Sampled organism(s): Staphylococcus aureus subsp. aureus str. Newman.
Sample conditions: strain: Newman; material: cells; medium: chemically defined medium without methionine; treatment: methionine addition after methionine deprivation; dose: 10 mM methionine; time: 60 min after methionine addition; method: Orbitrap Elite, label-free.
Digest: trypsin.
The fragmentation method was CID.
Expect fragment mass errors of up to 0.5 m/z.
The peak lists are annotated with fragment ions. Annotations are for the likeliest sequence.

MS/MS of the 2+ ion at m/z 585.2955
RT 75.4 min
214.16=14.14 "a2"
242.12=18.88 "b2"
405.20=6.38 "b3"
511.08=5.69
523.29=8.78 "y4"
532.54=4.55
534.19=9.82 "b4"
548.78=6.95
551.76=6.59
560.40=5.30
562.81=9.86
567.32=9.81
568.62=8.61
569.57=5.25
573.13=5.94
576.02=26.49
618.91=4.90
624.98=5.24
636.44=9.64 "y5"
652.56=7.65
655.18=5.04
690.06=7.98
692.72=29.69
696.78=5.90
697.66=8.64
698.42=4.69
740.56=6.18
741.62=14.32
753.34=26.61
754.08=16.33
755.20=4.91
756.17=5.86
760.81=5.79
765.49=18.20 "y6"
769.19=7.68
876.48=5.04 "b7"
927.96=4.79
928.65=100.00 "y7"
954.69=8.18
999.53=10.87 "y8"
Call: (+57.02)-LAYEINDFK (prob. 0.85)
Formula: C54H80N12O17
Precursor error: +0.0 ppm
Matched intensity: 42%
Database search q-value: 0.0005
Protein's organism: Staphylococcus aureus